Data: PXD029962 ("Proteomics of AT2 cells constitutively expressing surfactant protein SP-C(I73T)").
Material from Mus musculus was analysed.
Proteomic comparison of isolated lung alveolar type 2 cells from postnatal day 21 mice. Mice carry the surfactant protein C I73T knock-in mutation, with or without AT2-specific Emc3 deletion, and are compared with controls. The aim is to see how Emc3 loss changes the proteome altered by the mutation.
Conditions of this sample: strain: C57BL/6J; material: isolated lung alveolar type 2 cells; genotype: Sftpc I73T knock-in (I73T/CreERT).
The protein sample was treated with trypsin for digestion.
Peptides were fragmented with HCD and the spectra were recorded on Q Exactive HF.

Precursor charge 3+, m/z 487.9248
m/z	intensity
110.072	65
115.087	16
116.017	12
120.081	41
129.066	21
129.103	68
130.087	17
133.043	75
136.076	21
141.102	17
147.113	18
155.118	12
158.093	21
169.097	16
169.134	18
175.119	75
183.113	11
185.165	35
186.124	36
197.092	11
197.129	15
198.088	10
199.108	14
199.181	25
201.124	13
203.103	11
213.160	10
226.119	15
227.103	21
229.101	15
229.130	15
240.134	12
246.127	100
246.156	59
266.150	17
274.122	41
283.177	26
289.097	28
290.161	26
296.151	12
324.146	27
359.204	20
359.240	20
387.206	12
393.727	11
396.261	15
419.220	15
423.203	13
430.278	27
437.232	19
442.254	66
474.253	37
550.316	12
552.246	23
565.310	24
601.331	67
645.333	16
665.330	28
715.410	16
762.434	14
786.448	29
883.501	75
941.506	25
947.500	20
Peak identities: 175.119: y1; 423.203: y3; 552.246: y4; 665.330: y5; 947.500: y7; 474.253: y7 2+; 129.066: b2; 289.097: b3; 158.093: y1-NH3; 359.204: y3-CH4SO; 601.331: y5-CH4SO; 786.448: y6-CH4SO; 883.501: y7-CH4SO; 442.254: y7-CH4SO 2+; 133.043: C(cam) immonium
Putative peptide: GAC(cam)LLPK(cam)IETM(ox)R
Confidence in the match: 75%
Next best: nothing close
Measured neutral mass: 1460.753 Da